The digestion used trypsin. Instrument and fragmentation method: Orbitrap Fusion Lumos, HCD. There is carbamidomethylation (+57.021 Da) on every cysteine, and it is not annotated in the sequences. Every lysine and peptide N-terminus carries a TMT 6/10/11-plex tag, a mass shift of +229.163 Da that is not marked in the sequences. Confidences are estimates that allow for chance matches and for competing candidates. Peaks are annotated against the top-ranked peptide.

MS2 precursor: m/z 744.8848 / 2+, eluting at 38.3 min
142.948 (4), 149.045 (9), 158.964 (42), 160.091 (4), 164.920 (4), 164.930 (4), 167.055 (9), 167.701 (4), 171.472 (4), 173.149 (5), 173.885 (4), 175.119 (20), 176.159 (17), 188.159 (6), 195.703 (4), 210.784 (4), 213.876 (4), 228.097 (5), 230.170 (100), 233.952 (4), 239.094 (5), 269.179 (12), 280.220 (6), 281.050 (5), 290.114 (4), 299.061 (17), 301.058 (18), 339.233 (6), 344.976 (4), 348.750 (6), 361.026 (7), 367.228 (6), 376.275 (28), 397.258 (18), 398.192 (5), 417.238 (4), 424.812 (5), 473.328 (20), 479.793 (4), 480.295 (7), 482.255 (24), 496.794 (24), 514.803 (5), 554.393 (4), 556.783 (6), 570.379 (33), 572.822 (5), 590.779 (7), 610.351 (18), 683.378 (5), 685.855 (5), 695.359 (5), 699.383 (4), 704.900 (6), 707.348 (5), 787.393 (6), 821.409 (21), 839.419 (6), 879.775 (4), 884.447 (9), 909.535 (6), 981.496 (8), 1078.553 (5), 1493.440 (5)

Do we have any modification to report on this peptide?
Yes, the peptide has phosphorylation on S6.

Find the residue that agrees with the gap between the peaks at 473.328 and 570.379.
The two peaks differ by 97.051; this matches proline (P), residue mass 97.053.

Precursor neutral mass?
It is 1487.755 Da, since (m/z − 1.00728) × 2 gives that value.

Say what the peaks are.
376.275 (y1); 473.328 (y2); 570.379 (y3); 482.255 (b2); 695.359 (b4); 909.535 (y7-H3PO4); 821.409 (b6-H3PO4); 230.170 (cleaved tag)

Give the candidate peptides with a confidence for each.
#1 DHNVGS[Phospho]PPK: 95%